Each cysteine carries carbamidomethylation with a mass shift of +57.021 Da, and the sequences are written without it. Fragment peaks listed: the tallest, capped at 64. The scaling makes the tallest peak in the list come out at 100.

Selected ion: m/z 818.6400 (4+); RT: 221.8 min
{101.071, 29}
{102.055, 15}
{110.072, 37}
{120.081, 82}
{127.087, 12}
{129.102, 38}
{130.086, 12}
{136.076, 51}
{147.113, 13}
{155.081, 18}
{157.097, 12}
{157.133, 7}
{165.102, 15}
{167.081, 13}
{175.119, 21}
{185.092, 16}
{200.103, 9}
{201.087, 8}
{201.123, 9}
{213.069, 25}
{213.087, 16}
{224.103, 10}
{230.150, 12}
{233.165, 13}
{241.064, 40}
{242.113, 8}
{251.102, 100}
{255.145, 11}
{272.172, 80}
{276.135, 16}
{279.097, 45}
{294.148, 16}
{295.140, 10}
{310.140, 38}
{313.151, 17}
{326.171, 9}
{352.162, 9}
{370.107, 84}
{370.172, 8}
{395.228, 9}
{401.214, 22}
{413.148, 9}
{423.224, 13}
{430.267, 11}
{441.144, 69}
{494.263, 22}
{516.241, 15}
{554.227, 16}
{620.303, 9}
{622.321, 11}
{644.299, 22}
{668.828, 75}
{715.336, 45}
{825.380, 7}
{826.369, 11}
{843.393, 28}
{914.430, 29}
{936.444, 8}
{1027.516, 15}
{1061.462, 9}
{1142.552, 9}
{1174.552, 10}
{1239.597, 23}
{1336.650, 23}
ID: DYLGDFIEHYAQLGPSQPPDLAQAQDEPR via the M+1 peak, 90%
Modified residues: none; Molecular formula: C145H212N38O49; Monoisotopic mass: 3269.5265 Da; Share of listed intensity explained: 70%; Backbone bonds with an ion: 13 of 28; Source protein: Transcriptional activator protein Pur-alpha (PURA, Q00577); Species: Homo sapiens; Order taken from the database: D1-Y2, L3-Q17
Peaks accounted for:
251.102: a2
120.081: immonium F
272.172: y2
668.828: y12++
136.076: immonium Y
279.097: b2
715.336: y6
310.140: internal PPD
110.072: immonium H
914.430: y8
101.071: immonium Q
843.393: y7
1239.597: y11
1336.650: y12
401.214: y3
644.299: y5
494.263: internal PPDLA
175.119: y1
155.081: internal GP
313.151: internal PSQ
185.092: internal PS
213.087: internal PD
1027.516: y9
102.055: immonium E
516.241: y4
423.224: internal PPDL
167.081: internal PS-H2O
127.087: internal GP-CO
157.097: internal PS-CO
826.369: y7-NH3
255.145: y2-NH3
622.321: internal PPDLAQ
295.140: internal PSQ-H2O
224.103: internal GPS-H2O
200.103: internal AQ
620.303: y11++
326.171: internal PDL
1142.552: y10
370.172: internal GPSQ
242.113: internal GPS
825.380: y7-H2O

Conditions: Organism of origin: Homo sapiens. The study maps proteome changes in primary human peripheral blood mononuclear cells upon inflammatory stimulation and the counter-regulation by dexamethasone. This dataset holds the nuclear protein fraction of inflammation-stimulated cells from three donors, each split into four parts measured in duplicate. The sample was digested using trypsin. Fragmentation by HCD.